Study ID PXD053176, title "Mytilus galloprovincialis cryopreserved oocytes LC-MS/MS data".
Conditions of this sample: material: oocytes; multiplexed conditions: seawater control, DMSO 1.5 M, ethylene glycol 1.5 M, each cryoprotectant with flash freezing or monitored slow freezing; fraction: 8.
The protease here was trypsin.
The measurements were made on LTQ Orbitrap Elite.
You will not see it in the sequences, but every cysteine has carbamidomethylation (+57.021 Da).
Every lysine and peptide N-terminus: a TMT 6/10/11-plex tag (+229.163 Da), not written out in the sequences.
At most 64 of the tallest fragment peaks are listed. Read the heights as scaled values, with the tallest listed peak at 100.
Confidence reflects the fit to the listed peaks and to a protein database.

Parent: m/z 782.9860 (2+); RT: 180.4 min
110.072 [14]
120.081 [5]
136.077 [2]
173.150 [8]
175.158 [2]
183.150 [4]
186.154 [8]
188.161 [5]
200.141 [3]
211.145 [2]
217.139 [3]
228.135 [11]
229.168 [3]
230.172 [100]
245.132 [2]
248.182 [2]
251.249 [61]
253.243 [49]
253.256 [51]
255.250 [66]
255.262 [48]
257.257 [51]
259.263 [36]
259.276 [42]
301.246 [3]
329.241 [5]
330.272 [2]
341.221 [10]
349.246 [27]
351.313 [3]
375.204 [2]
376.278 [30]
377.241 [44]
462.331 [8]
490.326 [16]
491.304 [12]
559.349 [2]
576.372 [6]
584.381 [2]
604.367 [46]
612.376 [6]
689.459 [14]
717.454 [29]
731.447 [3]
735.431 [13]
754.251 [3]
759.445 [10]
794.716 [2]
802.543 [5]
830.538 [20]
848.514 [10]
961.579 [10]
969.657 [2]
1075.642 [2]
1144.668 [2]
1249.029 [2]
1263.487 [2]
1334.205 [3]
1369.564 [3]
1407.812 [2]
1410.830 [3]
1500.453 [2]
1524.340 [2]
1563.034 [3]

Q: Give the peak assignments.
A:
  376.278 y1
  491.304 y2
  735.431 y4
  848.514 y5
  1075.642 y7
  377.241 b1
  490.326 b2
  604.367 b3
  717.454 b4
  830.538 b5
  961.579 b6
  349.246 a1
  462.331 a2
  576.372 a3
  689.459 a4
  802.543 a5
  341.221 INL internal
  120.081 imm F
  230.172 cleaved tag

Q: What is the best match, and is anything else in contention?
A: FINLLMIDK - 99%

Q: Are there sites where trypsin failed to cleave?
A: Missed sites: 0.

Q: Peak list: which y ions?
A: y1, y2, y4, y5 and y7.